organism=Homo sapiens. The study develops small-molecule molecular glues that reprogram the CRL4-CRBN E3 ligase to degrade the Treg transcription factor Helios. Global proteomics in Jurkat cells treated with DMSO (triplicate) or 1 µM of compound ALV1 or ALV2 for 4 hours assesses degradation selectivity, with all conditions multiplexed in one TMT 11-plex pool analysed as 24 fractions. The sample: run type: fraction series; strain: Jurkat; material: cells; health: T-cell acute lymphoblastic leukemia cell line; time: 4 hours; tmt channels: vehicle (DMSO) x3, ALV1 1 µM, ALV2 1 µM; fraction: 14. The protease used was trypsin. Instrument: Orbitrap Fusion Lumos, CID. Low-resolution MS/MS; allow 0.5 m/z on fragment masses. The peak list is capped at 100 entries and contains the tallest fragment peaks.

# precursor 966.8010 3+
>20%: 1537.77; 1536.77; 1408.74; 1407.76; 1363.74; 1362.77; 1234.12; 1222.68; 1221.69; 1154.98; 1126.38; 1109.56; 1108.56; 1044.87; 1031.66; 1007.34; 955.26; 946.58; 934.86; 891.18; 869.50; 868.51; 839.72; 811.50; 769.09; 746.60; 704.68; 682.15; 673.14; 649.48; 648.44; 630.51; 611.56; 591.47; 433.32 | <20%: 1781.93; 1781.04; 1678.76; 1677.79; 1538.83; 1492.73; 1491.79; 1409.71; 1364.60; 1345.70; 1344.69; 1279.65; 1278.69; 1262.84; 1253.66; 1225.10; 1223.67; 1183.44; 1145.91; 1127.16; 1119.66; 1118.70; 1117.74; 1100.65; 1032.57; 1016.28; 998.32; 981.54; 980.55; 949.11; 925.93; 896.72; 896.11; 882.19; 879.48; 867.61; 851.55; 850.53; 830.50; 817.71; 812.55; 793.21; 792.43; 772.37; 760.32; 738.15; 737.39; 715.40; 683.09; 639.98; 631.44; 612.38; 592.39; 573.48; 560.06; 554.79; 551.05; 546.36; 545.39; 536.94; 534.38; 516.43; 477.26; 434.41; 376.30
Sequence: (+229.16)-SLDSC(+57.02)STQLGEEPFSYGYGGTGK(+229.16)
Confidence in the match: 0.99
Mods: a TMT 6/10/11-plex tag on the N-terminus, carbamidomethylation on C5 and a TMT 6/10/11-plex tag on K23 | Monoisotopic mass: 2897.3795 Da | Matched intensity: 78% | Bond coverage: 19 of 22 | Protein match: Heterogeneous nuclear ribonucleoprotein U-like protein 1 (HNRNPUL1, Q9BUJ2) | Protein positions: 287-309 | Specificity: one end was not made by the enzyme | Stretches of unproven order: S1-D3, S4-C5
Marked peaks: y1 at 376.30; y2 at 433.32; y2+i at 434.41; y3 at 534.38; b3 at 545.39; b8^2 at 554.79; y9^2 at 560.06; y4-18 at 573.48; y4 at 591.47; y4+i at 592.39; b9^2 at 611.56; y5-18 at 630.51; b10^2 at 639.98; y5 at 648.44; y5+i at 649.48; y11^2 at 682.15; b11^2 at 704.68; y12-18^2 at 737.39; y12^2 at 746.60; b12^2 at 769.09; b5 at 792.43; y6 at 811.50; y6+i at 812.55; b13^2 at 817.71; y14-18^2 at 830.50; y14^2 at 839.72; y7-18 at 850.53; y7 at 868.51; y7+i at 869.50; b6 at 879.48; b14-18^2 at 882.19; b14^2 at 891.18; y15^2 at 896.11; b15^2 at 934.86; b7 at 980.55; b7+i at 981.54; b16^2 at 1016.28; y8 at 1031.66; y8+i at 1032.57; b17^2 at 1044.87; y9-18 at 1100.65; b8 at 1108.56; b8+i at 1109.56; y9 at 1118.70; y9+i at 1119.66; b18^2 at 1126.38; b19^2 at 1154.98; b20^2 at 1183.44; b9 at 1221.69; b9+i at 1222.68; b10 at 1278.69; b10+i at 1279.65; y11-17 at 1345.70; y11 at 1362.77; b11 at 1407.76; b11+i at 1408.74; y12 at 1491.79; y12+i at 1492.73; b12 at 1536.77; b12+i at 1537.77; y14 at 1677.79; y14+i at 1678.76; b14 at 1781.04; b14+i at 1781.93